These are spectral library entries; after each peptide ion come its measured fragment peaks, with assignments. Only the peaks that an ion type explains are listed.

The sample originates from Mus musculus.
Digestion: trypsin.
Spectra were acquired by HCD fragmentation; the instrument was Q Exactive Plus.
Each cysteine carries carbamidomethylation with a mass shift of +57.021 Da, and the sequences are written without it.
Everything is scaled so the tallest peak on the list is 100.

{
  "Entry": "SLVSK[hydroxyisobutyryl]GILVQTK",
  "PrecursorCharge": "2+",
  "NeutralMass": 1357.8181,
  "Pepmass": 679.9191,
  "peaks": [[129.103, 18, "y_1-H2O"], [130.086, 12, "y_1-NH3"], [147.113, 21, "y_1"], [173.129, 100, "a_2"], [201.124, 79, "b_2"], [248.161, 15, "y_2"], [284.198, 14, "internal GIL"], [300.193, 6, "b_3"], [302.171, 8, "internal SK[hydroxyisobutyryl]"], [358.208, 19, "y_3-H2O"], [359.193, 30, "y_3-NH3"], [376.221, 20, "y_3"], [385.248, 9, "internal K[hydroxyisobutyryl]GI"], [442.269, 6, "internal LVQT"], [475.287, 23, "y_4"], [486.808, 7, "y_8^2"], [588.372, 24, "y_5"], [701.454, 6, "y_6"], [758.480, 56, "y_7"], [972.608, 10, "y_8"], [1059.647, 37, "y_9"], [1158.707, 12, "y_10"]]
}
Est. probability: 0.90

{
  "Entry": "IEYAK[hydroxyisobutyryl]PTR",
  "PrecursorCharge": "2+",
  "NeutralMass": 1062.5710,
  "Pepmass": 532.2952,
  "peaks": [[102.055, 3, "imm(E)"], [136.076, 23, "imm(Y)"], [175.120, 13, "y_1"], [215.139, 47, "a_2"], [243.134, 36, "b_2"], [294.180, 3, "y_4^2"], [356.194, 17, "y_3-NH3"], [373.220, 38, "y_3"], [406.201, 4, "b_3"], [411.230, 2, "y_6^2"], [449.244, 7, "internal YAK[hydroxyisobutyryl]"], [570.330, 3, "y_4-NH3"], [587.353, 22, "y_4"], [658.391, 38, "y_5"], [821.454, 100, "y_6"], [932.489, 5, "y_7-H2O"], [950.498, 37, "y_7"]]
}
Est. probability: 0.90

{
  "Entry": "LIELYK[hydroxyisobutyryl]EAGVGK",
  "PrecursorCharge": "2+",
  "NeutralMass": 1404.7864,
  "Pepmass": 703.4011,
  "peaks": [[129.102, 16, "y_1-H2O"], [130.086, 3, "y_1-NH3"], [136.076, 15, "imm(Y)"], [147.113, 7, "y_1"], [186.125, 6, "y_2-H2O"], [199.181, 100, "a_2"], [204.135, 28, "y_2"], [215.140, 15, "internal IE-CO"], [227.176, 48, "b_2"], [243.134, 21, "internal IE"], [303.204, 3, "y_3"], [338.206, 3, "b_3-H2O"], [344.183, 6, "internal K[hydroxyisobutyryl]E"], [356.219, 22, "b_3"], [360.226, 22, "y_4"], [378.205, 7, "internal YK[hydroxyisobutyryl]"], [406.201, 3, "internal ELY"], [415.219, 4, "internal K[hydroxyisobutyryl]EA"], [431.263, 28, "y_5"], [472.243, 3, "internal K[hydroxyisobutyryl]EAG"], [491.289, 6, "internal LYK[hydroxyisobutyryl]"], [507.244, 8, "internal YK[hydroxyisobutyryl]E"], [542.295, 6, "y_6-H2O"], [560.305, 22, "y_6"], [620.330, 5, "internal ELYK[hydroxyisobutyryl]"], [774.437, 23, "y_7"], [937.502, 29, "y_8"], [1050.590, 10, "y_9"], [1161.609, 5, "y_10-H2O"], [1179.629, 22, "y_10"]]
}
Est. probability: 0.90

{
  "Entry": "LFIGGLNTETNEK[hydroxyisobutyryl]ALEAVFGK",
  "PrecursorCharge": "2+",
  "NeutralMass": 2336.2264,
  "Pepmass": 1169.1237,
  "peaks": [[120.081, 59, "imm(F)"], [129.102, 26, "y_1-H2O"], [147.113, 14, "y_1"], [186.124, 11, "y_2-H2O"], [204.135, 53, "y_2"], [216.100, 17, "internal NT"], [228.135, 42, "internal LN"], [233.165, 96, "a_2"], [261.160, 71, "b_2"], [314.172, 18, "internal ALE"], [341.219, 13, "internal IGGL"], [351.203, 100, "y_3"], [375.205, 26, "internal FIGG"], [385.207, 8, "internal ALEA"], [450.270, 28, "y_4"], [458.226, 17, "internal NEK[hydroxyisobutyryl]"], [460.295, 16, "a_5"], [488.288, 15, "b_5"], [521.312, 33, "y_5"], [529.263, 10, "internal NEK[hydroxyisobutyryl]A"], [650.352, 32, "y_6"], [763.441, 28, "y_7"], [834.479, 32, "y_8"], [1048.605, 13, "y_9"], [1177.649, 9, "y_10"], [1291.685, 10, "y_11"], [1392.741, 12, "y_12"]]
}
Est. probability: 0.90